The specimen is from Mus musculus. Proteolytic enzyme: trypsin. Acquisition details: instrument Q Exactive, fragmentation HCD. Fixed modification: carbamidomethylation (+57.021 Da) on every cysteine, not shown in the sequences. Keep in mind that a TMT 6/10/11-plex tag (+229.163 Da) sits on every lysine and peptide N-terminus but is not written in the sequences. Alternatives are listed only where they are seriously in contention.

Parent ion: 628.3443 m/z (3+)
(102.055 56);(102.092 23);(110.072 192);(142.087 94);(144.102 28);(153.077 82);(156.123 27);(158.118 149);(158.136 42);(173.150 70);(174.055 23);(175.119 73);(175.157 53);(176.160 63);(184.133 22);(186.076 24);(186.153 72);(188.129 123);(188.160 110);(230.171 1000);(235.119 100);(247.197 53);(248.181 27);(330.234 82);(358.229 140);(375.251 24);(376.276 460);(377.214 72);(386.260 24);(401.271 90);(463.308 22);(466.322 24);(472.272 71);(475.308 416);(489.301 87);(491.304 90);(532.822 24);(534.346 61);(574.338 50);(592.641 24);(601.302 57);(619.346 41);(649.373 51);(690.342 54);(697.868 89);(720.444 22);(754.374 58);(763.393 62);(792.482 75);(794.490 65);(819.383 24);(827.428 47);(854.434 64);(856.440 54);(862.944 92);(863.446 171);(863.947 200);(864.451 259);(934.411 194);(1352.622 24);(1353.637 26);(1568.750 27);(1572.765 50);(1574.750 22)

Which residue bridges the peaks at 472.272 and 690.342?
The peaks are 218.070 apart, matching tryptophan (W) with dioxidation with residue mass 218.069.

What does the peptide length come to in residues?
Residues: 9.

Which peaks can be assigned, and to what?
ion	m/z
y1	376.28
y2	491.30
y4^2+	475.31
y5^2+	532.82
y8^2+	763.39
b1	358.23
b2	472.27
b3	690.34
b4	819.38
b5	934.41
b8^2+	754.37
y7-NH3^2+	697.87
a1	330.23
int DTK	574.34
imm(E)	102.06
intact tag	230.17

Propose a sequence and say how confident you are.
QNW(+31.99)EDTKDK
Estimated confidence: highly likely

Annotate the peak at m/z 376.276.
The peak at m/z 376.276 is the ion y1, which here means the last residue (K), charge 1+.